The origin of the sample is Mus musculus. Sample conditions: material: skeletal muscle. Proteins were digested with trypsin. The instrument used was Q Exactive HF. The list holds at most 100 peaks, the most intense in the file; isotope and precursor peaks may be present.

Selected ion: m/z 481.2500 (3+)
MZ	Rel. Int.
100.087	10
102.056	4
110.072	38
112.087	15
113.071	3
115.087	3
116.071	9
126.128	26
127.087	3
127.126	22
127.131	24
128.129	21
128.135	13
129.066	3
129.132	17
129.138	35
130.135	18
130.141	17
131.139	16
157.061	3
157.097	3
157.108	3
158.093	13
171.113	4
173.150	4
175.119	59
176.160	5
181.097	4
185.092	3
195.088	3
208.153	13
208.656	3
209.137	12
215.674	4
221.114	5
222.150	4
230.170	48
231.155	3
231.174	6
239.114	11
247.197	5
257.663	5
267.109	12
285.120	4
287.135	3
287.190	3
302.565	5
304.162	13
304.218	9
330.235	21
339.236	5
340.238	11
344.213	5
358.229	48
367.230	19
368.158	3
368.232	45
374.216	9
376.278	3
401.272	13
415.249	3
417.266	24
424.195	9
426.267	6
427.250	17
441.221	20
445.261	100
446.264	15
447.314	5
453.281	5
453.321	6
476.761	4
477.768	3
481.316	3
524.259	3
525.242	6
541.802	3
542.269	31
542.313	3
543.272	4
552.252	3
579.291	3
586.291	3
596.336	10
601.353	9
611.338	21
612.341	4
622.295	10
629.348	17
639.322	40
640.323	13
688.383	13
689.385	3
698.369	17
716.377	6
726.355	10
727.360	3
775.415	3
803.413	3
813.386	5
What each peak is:
175.119  y1 +R
304.162  y2 +E
441.221  y3 +H
221.114  y3²⁺
542.269  y4 +T
639.322  y5 +P
726.355  y6 +S
813.386  y7 +S
358.229  b1 +[TMT6plex]-Q
445.261  b2 +S
542.313  b3 +P
629.348  b4 +S
716.377  b5 +S
803.413  b6 +S
157.108  y1-H2O
158.093  y1-NH3
287.135  y2-NH3
424.195  y3-NH3
524.259  y4-H2O
525.242  y4-NH3
622.295  y5-NH3
427.250  b2-H2O
611.338  b4-H2O
698.369  b5-H2O
330.235  a1
417.266  a2
601.353  a4
688.383  a5
775.415  a6
157.097  SP-CO internal
185.092  SP internal
239.114  TH internal
267.109  HE internal
368.158  THE internal
102.056  immonium E
110.072  immonium H
112.087  immonium R-NH3
230.170  whole tag
126.128  reporter ion
127.126  reporter ion
127.131  reporter ion
128.129  reporter ion
128.135  reporter ion
129.132  reporter ion
129.138  reporter ion
130.135  reporter ion
130.141  reporter ion
131.139  reporter ion
231.174  whole tag 13C
446.264  b2 13C
543.272  y4 13C
612.341  b4-H2O 13C
640.323  y5 13C
689.385  a5 13C
727.360  y6 13C
Rank 1: [TMT6plex]-QSPSSSPTHER (0.99)
Calculated monoisotopic mass: 1440.7160 Da | Error: +8.4 ppm | Share of listed intensity explained: 76% | Protein: Choline-phosphate cytidylyltransferase A (Pcyt1a, P49586) | Stretches of unproven order: none